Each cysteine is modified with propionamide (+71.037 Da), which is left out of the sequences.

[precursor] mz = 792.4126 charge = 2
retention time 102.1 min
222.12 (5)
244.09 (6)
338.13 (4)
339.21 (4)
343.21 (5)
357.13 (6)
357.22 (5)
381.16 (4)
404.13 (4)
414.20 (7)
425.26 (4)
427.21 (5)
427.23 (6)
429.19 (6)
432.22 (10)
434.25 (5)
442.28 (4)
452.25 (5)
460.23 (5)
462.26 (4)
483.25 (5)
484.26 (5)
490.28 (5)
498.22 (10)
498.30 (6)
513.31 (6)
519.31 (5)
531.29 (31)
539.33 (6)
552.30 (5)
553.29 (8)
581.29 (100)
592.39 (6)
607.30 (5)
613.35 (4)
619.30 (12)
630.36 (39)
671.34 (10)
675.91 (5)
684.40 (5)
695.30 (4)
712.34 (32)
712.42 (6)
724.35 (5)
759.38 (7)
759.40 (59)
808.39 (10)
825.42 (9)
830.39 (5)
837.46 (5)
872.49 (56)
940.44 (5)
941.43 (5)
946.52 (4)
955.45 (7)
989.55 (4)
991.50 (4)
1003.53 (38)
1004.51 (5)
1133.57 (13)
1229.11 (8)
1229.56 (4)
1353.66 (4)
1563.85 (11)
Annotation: 244.09 [internal NE], 432.22 [y3], 452.25 [b4], 531.29 [y4], 581.29 [b5], 630.36 [y5], 671.34 [y11-H2O^2], 695.30 [b6-NH3], 712.34 [b6], 759.40 [y6], 808.39 [b7-NH3], 825.42 [b7], 872.49 [y7], 1003.53 [y8]
Peptide: (pyro)-QILNEMLEVVEQR
Probability: 0.99
Modified residues: cyclisation to pyroglutamate on the N-terminus
Molecular formula: C68H114N18O23S
Precursor error: +5.1 ppm
Protein match: [F-actin]-monooxygenase MICAL3 (MICAL3, Q7RTP6)
Location: 1955-1967
Protein's organism: Homo sapiens
Precursor neutral mass: 1582.811 Da

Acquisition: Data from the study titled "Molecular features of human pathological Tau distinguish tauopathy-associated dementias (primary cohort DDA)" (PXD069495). This sample is of Homo sapiens origin. Conditions of this sample: material: cerebral cortex; clinical group: chronic traumatic encephalopathy; extract: sarkosyl-insoluble fraction. Enzymatic digestion was performed using trypsin. The instrument used was timsTOF Pro.